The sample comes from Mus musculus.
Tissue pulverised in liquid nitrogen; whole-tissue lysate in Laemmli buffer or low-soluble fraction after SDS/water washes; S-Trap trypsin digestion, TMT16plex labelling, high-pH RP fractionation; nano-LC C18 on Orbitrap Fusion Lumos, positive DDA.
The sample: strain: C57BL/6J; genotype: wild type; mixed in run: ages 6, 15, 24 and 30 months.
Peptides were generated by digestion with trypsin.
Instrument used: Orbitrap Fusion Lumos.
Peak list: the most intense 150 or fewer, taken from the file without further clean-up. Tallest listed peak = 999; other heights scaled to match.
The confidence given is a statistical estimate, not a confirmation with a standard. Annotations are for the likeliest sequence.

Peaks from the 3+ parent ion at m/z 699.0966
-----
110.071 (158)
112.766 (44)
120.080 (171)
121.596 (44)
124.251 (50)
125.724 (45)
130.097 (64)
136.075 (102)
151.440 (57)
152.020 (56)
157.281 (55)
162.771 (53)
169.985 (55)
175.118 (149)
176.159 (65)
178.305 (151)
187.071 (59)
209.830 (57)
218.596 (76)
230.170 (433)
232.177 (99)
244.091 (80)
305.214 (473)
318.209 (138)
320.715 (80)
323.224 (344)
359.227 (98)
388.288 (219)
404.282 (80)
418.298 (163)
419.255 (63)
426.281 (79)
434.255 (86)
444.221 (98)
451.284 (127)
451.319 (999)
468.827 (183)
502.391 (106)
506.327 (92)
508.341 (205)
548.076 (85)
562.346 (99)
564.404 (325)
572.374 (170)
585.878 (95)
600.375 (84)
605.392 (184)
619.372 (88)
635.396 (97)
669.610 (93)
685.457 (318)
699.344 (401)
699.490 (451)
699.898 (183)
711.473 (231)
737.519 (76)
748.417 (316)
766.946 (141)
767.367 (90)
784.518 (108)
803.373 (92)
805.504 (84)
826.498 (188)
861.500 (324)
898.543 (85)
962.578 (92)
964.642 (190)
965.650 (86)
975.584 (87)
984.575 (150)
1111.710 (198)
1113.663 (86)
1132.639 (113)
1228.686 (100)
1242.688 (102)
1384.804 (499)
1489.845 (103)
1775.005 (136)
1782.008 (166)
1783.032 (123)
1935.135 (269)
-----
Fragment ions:
- 451.319: y1 +K[+304.2071]
- 564.404: y2 +L
- 711.473: y3 +F
- 826.498: y4 +D
- 984.575: y6 +SA
- 737.519: b1 +[+304.2071]-K[+304.2071]
- 426.281: b3²⁺ +GG
- 964.642: b4 +I
- 1111.710: b5 +F
- 635.396: b7²⁺ +SA
- 1384.804: b8 +D
- 120.080: immonium F
- 305.214: intact tag
- 965.650: b4 M+1
Peptide matches:
* [+304.2071]-K[+304.2071]GGIFSADFLK[+304.2071] (99%)
Elemental formula: C80[13C]21H162N16[15N]6O24
Mass error: +1.0 ppm
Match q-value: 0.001
Species: Mus musculus